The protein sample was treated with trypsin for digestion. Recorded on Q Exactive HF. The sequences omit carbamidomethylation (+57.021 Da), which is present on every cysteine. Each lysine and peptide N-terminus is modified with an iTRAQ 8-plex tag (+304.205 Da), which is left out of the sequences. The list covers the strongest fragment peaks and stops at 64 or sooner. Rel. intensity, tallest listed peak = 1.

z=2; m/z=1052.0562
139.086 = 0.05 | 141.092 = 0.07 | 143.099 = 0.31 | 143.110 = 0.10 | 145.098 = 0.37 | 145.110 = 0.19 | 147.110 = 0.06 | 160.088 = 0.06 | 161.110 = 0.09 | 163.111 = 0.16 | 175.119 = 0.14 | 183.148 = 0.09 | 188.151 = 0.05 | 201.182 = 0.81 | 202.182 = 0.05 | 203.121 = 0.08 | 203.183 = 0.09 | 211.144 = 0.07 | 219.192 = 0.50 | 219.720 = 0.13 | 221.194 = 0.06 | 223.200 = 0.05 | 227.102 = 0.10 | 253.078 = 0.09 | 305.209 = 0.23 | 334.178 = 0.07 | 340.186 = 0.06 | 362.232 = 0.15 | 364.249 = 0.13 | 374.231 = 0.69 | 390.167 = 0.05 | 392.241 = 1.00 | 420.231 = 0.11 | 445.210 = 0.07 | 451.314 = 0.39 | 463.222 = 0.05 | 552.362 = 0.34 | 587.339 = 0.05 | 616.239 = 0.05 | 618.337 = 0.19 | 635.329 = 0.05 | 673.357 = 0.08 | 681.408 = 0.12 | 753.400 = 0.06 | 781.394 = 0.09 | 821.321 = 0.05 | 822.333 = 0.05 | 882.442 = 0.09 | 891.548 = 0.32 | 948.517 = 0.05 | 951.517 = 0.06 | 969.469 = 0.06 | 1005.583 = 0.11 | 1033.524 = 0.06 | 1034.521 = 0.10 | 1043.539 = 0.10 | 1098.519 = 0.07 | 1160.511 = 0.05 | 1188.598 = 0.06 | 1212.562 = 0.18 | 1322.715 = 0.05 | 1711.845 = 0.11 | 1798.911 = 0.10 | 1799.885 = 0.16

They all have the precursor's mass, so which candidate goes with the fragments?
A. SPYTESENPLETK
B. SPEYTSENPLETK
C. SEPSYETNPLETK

Option B.

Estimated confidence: very high, 99%
Peak annotations: 305.209 tag ion | 340.186 PLE internal | 364.249 a_1 | 392.241 b_1 | 451.314 y_1 | 552.362 y_2 | 618.337 b_3 | 681.408 y_3 | 753.400 a_4 | 781.394 b_4 | 882.442 b_5 | 891.548 y_5 | 969.469 b_6 | 1005.583 y_6 | 1043.539 precursor-NH3^2 | 1098.519 b_7 | 1212.562 b_8 | 1322.715 y_9 | 1711.845 y_12